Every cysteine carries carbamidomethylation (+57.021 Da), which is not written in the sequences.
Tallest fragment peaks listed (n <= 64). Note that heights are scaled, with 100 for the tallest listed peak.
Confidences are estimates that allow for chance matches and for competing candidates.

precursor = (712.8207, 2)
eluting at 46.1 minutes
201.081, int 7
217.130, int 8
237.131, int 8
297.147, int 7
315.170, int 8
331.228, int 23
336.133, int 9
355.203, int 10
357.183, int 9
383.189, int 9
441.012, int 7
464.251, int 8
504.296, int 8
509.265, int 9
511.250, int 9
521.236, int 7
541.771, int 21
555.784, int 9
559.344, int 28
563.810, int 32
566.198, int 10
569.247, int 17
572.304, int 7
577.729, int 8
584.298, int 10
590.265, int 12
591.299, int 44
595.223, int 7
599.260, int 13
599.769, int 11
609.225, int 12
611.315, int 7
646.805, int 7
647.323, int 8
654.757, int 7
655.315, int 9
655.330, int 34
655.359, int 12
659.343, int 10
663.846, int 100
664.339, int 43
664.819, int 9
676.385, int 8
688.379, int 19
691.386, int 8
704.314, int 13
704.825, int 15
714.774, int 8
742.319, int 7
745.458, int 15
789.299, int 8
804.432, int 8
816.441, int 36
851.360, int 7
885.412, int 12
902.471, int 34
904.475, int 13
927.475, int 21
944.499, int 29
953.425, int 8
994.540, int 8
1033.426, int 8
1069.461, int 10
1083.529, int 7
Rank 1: AES(ph)LQQEVEALK
ID confidence: 0.90
Mods: phosphorylation on S3; Cleavages seen: 5 of 11; Taxon: Homo sapiens; Neutral mass: 1423.627 Da; Order taken from the database: A1-L4, V8-E9, A10-K12
Assignments:
- 331.228: y3
- 559.344: y5
- 688.379: y6
- 816.441: y7
- 944.499: y8
- 609.225: b5
- 927.475: y8-17
- 563.810: y10-98^2+
- 383.189: b4-98
- 511.250: b5-98
- 663.846: parent-98^2+
- 704.314: parent-17^2+

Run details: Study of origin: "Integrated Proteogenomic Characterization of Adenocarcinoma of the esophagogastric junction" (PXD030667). The specimen is from Homo sapiens. The sample was digested using trypsin. Measured on autoflex.